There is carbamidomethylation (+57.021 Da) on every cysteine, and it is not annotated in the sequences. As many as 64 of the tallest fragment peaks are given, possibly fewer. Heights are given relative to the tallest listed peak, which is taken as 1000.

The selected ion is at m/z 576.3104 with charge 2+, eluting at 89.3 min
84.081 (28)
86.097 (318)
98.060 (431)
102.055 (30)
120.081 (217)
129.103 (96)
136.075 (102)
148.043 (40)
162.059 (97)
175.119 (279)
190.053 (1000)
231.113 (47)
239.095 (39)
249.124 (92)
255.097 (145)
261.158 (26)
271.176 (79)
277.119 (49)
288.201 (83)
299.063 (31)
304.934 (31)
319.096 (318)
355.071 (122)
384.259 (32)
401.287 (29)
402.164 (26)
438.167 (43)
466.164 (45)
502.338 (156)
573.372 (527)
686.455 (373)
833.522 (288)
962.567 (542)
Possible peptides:
1) [Acetyl]-M[Oxidation]EFIATLIR	almost certain, 99%
Modifications: acetylation on the N-terminus and oxidation on M1; Molecular formula: C52H86N12O15S; Bonds covered: 8 of 8; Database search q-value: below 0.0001; Species: Dreissena polymorpha; Order not shown by the fragments: none
Fragment assignments:
y1 175.119
y2 288.201
y3 401.287
y4 502.338
y5 573.372
y6 686.455
y7 833.522
y8 962.567
b1 190.053
b2 319.096
b3 466.164
y2-NH3 271.176
y3-NH3 384.259
b2-CH4SO 255.097
b3-CH4SO 402.164
a1 162.059
a3 438.167
internal-EF-CO 249.124
internal-FI 261.158
internal-EF 277.119
Imm-L/I 86.097
Imm-E 102.055
Imm-F 120.081

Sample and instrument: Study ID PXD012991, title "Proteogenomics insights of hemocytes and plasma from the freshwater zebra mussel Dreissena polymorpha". This sample is of Dreissena polymorpha origin. The proteins were cleaved with trypsin. MS instrument: Q Exactive.